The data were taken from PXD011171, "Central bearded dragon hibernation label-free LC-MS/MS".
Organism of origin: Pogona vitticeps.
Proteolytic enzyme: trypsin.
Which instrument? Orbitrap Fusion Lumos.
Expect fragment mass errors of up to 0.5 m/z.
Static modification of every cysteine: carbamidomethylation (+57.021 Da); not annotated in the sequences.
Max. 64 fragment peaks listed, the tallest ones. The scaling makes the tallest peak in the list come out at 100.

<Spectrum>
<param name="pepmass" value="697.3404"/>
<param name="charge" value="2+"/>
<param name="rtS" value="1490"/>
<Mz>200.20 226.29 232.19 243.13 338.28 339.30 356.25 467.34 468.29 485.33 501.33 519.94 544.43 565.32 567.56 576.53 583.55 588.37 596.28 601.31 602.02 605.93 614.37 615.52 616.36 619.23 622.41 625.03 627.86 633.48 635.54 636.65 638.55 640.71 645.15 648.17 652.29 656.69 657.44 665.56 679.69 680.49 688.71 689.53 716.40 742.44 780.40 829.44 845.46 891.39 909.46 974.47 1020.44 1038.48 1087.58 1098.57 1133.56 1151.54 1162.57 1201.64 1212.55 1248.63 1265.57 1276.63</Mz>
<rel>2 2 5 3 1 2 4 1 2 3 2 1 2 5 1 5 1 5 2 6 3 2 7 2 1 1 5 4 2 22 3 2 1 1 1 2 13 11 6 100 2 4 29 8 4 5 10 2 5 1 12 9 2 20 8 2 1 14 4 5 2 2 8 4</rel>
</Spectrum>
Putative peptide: KNIEEKSGM[Oxidation]EGR (prob. 0.99)
Molecular formula: C55H96N18O22S
Calculated mass: 1392.6667 Da
Bond coverage: 8 of 11
Protein: Troponin I, fast skeletal muscle (TNNI2, A0ABM5F8N1)
Species: Pogona vitticeps
Assigned peaks:
  226.29 b(2)-NH3
  232.19 y(2)
  243.13 b(2)
  338.28 b(3)-H2O
  339.30 b(3)-NH3
  356.25 b(3)
  468.29 b(4)-NH3
  485.33 b(4)
  565.32 y(5)
  576.53 y(10)++
  596.28 b(5)-H2O
  614.37 b(5)
  615.52 b(5) isotope
  633.48 y(11)++
  652.29 y(6)
  742.44 b(6)
  780.40 y(7)
  829.44 b(7)
  909.46 y(8)
  1020.44 y(9)-H2O
  1038.48 y(9)
  1133.56 y(10)-H2O
  1151.54 y(10)
  1162.57 b(10)
  1201.64 b(11)-H2O
  1265.57 y(11)